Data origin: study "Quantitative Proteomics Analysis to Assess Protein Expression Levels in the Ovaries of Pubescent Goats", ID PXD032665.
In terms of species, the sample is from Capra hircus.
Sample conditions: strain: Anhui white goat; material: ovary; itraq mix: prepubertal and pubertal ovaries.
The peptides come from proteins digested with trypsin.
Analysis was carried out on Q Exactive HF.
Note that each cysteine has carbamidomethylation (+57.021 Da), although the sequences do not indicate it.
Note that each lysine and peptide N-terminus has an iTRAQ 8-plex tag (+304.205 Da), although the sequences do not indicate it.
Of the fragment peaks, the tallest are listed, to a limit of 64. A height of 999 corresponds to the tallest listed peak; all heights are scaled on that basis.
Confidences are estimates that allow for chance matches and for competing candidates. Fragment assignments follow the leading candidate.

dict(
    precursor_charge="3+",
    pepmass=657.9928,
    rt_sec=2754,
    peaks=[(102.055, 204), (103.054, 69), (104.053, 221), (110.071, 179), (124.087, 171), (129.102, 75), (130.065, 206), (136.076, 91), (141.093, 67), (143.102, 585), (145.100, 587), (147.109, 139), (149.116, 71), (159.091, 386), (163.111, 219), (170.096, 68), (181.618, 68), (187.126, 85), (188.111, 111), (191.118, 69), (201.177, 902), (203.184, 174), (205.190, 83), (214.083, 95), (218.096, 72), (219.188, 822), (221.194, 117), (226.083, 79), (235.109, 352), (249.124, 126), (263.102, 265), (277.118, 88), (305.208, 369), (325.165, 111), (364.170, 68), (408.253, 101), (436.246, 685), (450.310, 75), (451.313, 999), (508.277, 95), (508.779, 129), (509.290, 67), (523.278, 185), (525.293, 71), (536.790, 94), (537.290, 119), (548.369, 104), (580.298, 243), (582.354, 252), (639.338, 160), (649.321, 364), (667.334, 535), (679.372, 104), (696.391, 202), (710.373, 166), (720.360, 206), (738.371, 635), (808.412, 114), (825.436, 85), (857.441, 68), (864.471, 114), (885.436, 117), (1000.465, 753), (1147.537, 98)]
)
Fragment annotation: 451.313 (y1 +K) | 582.354 (y2 +M) | 696.391 (y3 +N) | 825.436 (y4 +E) | 523.278 (b2 +M[Oxidation]A) | 580.298 (b3 +G) | 667.334 (b4 +S) | 738.371 (b5 +A) | 885.436 (b6 +F) | 1000.465 (b7 +D) | 1147.537 (b8 +F) | 679.372 (y3-NH3) | 808.412 (y4-NH3) | 649.321 (b4-H2O) | 720.360 (b5-H2O) | 639.338 (a4) | 710.373 (a5) | 857.441 (a6) | 102.055 (E immonium) | 104.053 (M immonium) | 305.208 (whole tag)
Possible identities:
1. M[Oxidation]AGSAFDFENMK, secure
PTMs: oxidation on M1
Chemical formula: C72[13C]14H134N20[15N]2O26S2
Mass error: -6.4 ppm
Intensity explained: 42%
Bond coverage: 10 of 11